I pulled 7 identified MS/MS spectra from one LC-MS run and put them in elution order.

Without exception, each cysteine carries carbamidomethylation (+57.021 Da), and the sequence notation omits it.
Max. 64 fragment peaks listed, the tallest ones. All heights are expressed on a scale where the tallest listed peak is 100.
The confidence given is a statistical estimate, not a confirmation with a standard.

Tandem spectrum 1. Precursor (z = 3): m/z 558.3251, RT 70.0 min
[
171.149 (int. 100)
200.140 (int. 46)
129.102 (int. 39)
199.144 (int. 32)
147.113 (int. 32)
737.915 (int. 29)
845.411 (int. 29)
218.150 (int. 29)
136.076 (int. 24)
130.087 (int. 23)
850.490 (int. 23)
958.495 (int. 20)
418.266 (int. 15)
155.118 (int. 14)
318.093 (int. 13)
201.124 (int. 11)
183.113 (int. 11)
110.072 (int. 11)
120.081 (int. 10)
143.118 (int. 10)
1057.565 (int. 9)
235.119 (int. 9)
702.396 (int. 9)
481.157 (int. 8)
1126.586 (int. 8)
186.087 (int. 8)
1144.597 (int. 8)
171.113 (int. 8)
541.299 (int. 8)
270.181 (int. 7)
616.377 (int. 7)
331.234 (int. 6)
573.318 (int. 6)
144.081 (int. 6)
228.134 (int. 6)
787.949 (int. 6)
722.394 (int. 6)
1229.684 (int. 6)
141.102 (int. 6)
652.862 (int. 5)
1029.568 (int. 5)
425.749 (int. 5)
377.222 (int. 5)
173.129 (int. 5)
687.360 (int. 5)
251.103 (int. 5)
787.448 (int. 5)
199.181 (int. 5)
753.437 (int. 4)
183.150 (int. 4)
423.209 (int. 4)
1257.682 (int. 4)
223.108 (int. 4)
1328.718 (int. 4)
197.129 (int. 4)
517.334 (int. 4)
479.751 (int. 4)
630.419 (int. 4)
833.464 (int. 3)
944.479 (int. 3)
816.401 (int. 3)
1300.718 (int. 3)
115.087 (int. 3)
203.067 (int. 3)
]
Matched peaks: 147.113 -> y1; 218.150 -> y2; 331.234 -> y3; 418.266 -> y4; 517.334 -> y5; 630.419 -> y6; 652.862 -> y12^2; 702.396 -> y13^2; 737.915 -> y14^2; 787.448 -> y15^2; 199.144 -> b2; 270.181 -> b3; 129.102 -> y1-H2O; 130.087 -> y1-NH3; 200.140 -> y2-H2O; 201.124 -> y2-NH3; 171.149 -> a2; 143.118 -> internal VA-CO; 171.113 -> internal VA; 203.067 -> internal SD; 787.949 -> y15^2+i
Putative IDs:
1) VVAVTRTNSDLVSLAK (high, 99%)
Chemical formula: C72H129N21O24 | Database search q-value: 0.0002 | Precursor neutral mass: 1671.953 Da

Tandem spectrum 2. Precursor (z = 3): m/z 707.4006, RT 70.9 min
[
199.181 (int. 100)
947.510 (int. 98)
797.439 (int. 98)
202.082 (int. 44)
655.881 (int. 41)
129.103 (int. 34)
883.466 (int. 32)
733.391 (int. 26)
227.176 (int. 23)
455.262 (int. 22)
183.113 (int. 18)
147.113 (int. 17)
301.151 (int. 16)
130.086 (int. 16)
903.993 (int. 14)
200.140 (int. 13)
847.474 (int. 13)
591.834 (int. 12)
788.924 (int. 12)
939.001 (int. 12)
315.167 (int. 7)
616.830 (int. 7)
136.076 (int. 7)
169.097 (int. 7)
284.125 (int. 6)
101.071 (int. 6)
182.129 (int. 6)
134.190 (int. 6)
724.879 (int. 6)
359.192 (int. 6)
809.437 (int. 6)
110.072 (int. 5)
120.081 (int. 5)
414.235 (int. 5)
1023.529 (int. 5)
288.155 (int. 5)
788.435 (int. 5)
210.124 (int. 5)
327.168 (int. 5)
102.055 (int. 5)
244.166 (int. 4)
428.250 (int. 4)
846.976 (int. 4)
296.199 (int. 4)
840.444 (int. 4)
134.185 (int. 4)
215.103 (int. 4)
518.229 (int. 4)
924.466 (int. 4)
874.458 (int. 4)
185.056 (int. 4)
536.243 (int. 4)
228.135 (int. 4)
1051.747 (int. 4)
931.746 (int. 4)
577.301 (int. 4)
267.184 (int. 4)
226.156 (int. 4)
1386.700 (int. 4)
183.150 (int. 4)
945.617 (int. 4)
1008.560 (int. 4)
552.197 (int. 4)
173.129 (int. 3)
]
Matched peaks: 147.113 -> y1; 455.262 -> y4; 228.135 -> y4^2; 655.881 -> y11^2; 797.439 -> y14^2; 846.976 -> y15^2; 903.993 -> y16^2; 947.510 -> y17^2; 227.176 -> b2; 428.250 -> b4; 129.103 -> y1-H2O; 130.086 -> y1-NH3; 788.435 -> y14-H2O^2; 788.924 -> y14-NH3^2; 939.001 -> y17-NH3^2; 296.199 -> b3-H2O; 199.181 -> a2; 169.097 -> internal PA; 202.082 -> internal SN; 284.125 -> internal PAD; 301.151 -> internal SNV; 315.167 -> internal ISN; 414.235 -> internal ISNV; 102.055 -> immonium E
Putative IDs:
1) IISNVPADSLIRTERPPNK (fairly high, 90%)
Chemical formula: C92H158N28O29 | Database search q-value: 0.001 | Precursor neutral mass: 2119.180 Da

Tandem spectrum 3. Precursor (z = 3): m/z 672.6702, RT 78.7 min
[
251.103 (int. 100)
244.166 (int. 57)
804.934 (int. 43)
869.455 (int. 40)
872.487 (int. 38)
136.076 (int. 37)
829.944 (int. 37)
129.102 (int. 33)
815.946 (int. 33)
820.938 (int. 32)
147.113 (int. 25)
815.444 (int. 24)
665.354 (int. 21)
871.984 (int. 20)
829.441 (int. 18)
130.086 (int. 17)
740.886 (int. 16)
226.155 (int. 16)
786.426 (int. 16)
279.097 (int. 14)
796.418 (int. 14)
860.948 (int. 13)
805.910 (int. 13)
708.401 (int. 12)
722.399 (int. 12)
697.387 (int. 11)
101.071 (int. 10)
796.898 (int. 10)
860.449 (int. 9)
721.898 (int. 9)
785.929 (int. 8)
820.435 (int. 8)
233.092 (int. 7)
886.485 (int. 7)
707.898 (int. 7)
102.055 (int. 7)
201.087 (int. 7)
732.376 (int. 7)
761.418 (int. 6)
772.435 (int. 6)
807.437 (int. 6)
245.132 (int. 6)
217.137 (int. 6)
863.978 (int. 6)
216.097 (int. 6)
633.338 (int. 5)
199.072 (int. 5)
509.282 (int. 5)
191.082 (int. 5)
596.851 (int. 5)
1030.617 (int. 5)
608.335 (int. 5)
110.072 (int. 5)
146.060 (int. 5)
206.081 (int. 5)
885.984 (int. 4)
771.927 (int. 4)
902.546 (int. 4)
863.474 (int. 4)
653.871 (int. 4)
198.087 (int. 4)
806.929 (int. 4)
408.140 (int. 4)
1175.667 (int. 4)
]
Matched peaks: 147.113 -> y1; 596.851 -> y9^2; 653.871 -> y10^2; 697.387 -> y11^2; 761.418 -> y12^2; 804.934 -> y13^2; 869.455 -> y14^2; 279.097 -> b2; 408.140 -> b3; 129.102 -> y1-H2O; 130.086 -> y1-NH3; 1175.667 -> y9-NH3; 796.418 -> y13-NH3^2; 860.449 -> y14-H2O^2; 860.948 -> y14-NH3^2; 251.103 -> a2; 101.071 -> immonium Q; 102.055 -> immonium E; 136.076 -> immonium Y
Putative IDs:
1) DYESQSNPVFRRYLNK (fairly high, 90%)
Chemical formula: C89H134N26O28 | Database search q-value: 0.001 | Precursor neutral mass: 2014.989 Da

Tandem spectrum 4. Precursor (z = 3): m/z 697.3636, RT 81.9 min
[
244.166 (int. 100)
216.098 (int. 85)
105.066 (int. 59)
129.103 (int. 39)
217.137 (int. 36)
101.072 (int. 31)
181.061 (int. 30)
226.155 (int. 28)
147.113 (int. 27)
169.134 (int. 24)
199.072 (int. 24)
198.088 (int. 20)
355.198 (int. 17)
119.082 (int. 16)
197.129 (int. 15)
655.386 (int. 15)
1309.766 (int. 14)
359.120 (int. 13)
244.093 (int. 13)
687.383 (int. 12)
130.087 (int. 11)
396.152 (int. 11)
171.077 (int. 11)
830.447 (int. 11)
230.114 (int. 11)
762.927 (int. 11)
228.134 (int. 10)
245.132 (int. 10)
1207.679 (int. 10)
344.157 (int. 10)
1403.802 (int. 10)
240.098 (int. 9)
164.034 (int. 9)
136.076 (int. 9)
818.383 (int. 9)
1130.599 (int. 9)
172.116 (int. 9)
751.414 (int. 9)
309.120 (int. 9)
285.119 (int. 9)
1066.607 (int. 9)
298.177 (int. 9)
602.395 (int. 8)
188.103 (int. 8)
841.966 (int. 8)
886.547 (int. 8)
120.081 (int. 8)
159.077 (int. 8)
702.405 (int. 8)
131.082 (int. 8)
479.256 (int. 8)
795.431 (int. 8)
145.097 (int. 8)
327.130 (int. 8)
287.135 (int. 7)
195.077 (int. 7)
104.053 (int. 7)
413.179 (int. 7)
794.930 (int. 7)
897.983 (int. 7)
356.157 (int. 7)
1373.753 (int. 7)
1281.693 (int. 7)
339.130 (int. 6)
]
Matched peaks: 147.113 -> y1; 602.395 -> y5; 886.547 -> y8; 1207.679 -> y11; 1403.802 -> y13; 702.405 -> y13^2; 230.114 -> b2; 129.103 -> y1-H2O; 130.087 -> y1-NH3; 327.130 -> b3-H2O; 101.072 -> immonium Q; 136.076 -> immonium Y
Putative IDs:
1) TQDQDVPVTGYGQVVLRSK (fairly high, 90%)
Chemical formula: C90H148N26O31 | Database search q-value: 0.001 | Precursor neutral mass: 2089.069 Da

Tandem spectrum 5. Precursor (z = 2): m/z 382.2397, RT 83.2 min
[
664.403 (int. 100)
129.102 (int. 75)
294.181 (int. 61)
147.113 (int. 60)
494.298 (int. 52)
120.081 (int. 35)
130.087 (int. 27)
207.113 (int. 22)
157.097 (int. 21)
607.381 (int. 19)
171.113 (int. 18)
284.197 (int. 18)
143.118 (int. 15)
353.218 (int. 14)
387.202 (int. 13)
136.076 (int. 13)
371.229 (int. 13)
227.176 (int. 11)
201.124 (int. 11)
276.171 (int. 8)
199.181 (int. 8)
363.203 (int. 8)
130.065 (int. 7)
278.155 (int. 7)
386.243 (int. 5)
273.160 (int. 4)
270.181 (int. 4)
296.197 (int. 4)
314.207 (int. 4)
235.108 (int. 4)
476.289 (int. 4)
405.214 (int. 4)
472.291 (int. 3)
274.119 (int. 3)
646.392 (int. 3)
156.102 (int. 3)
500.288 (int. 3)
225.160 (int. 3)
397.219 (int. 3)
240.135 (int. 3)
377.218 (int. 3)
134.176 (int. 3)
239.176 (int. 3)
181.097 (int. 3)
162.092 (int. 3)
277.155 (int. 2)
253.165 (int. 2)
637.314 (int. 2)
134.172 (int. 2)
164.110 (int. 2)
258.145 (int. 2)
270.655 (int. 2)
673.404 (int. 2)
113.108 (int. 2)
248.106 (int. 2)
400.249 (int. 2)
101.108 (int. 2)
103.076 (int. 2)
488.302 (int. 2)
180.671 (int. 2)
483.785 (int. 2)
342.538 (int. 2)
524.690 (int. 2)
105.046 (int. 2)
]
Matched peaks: 147.113 -> y1; 294.181 -> y2; 494.298 -> y4; 607.381 -> y5; 664.403 -> y6; 157.097 -> b2; 270.181 -> b3; 130.087 -> y1-NH3; 276.171 -> y2-H2O; 277.155 -> y2-NH3; 363.203 -> y3-H2O; 476.289 -> y4-H2O; 646.392 -> y6-H2O; 129.102 -> a2; 143.118 -> internal GL-CO; 171.113 -> internal GL; 199.181 -> internal LL-CO; 201.124 -> internal LS; 207.113 -> internal SF-CO; 227.176 -> internal LL; 235.108 -> internal SF; 284.197 -> internal GLL; 296.197 -> internal LLS-H2O; 314.207 -> internal LLS; 371.229 -> internal GLLS; 101.108 -> immonium K; 120.081 -> immonium F
Putative IDs:
1) VGLLSFK (high, 98%)
Chemical formula: C37H62N8O9 | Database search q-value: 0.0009 | Precursor neutral mass: 762.465 Da

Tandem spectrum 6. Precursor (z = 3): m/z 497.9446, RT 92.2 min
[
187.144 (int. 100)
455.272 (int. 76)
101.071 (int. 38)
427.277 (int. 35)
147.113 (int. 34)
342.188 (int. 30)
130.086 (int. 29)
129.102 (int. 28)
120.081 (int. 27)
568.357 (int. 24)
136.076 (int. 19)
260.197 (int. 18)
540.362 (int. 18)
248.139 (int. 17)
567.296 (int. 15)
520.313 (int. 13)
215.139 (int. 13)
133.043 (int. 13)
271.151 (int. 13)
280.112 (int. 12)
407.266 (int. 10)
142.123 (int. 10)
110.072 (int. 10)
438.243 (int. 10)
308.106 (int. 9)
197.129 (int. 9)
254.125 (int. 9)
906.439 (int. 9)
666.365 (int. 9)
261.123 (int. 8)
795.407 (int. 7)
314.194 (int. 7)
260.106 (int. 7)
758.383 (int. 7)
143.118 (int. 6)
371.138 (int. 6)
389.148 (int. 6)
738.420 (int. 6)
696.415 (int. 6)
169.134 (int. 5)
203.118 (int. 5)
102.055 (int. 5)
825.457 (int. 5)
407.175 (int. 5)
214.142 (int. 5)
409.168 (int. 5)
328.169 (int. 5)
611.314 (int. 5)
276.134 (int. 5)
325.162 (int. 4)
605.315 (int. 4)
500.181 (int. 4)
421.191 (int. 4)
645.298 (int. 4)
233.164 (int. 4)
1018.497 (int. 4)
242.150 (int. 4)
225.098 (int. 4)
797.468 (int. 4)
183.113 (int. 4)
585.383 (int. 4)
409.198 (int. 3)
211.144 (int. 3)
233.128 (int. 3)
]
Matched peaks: 147.113 -> y1; 260.197 -> y2; 520.313 -> y4; 738.420 -> y6; 438.243 -> y7^2; 215.139 -> b2; 129.102 -> y1-H2O; 130.086 -> y1-NH3; 197.129 -> b2-H2O; 187.144 -> a2; 110.072 -> immonium H; 120.081 -> immonium F; 136.076 -> immonium Y
Putative IDs:
1) TILTTSHAFPYIK (high, 98%)
Chemical formula: C71H110N16O19 | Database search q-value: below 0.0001 | Precursor neutral mass: 1490.812 Da

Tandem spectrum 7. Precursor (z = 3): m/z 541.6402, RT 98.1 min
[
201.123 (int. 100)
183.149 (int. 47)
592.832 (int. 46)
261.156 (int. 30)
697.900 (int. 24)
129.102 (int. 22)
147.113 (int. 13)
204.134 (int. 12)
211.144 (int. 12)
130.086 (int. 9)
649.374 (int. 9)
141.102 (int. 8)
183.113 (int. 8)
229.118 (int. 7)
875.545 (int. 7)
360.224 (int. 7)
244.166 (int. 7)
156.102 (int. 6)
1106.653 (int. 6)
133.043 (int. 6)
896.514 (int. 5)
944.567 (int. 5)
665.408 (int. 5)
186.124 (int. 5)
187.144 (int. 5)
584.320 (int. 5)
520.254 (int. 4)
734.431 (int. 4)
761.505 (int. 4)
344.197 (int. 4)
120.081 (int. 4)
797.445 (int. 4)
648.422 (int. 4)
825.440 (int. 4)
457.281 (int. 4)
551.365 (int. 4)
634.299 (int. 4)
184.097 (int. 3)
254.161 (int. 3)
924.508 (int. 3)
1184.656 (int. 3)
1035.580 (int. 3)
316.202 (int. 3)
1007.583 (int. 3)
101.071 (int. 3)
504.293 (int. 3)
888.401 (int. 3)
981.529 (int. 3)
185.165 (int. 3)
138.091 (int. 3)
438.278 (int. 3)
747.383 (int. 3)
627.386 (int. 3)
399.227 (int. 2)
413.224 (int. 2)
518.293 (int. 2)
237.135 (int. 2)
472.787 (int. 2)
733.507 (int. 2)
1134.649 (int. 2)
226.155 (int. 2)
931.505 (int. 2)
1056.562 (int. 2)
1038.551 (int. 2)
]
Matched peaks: 147.113 -> y1; 204.134 -> y2; 261.156 -> y3; 360.224 -> y4; 520.254 -> y5; 634.299 -> y6; 747.383 -> y7; 931.505 -> y9; 1184.656 -> y11; 592.832 -> y11^2; 649.374 -> y12^2; 697.900 -> y13^2; 229.118 -> b2; 129.102 -> y1-H2O; 130.086 -> y1-NH3; 186.124 -> y2-H2O; 584.320 -> y11-NH3^2; 518.293 -> b5-H2O; 201.123 -> a2; 183.149 -> internal LP-CO; 211.144 -> internal LP; 254.161 -> internal PR; 551.365 -> internal PRLAL; 648.422 -> internal PLPRLA; 665.408 -> internal PRLALN; 133.043 -> immonium C(cam)
Putative IDs:
1) DLPLPRLALNCVGGK (high, 99%)
Chemical formula: C71H123N21O20S | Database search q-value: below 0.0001 | Precursor neutral mass: 1621.899 Da

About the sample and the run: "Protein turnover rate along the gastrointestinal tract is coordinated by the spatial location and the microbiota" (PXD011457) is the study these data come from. Organism of origin: Mus musculus. Sample details: fraction: SAX fraction pH 11. Digestion protease: trypsin. The experiment used HCD for fragmentation.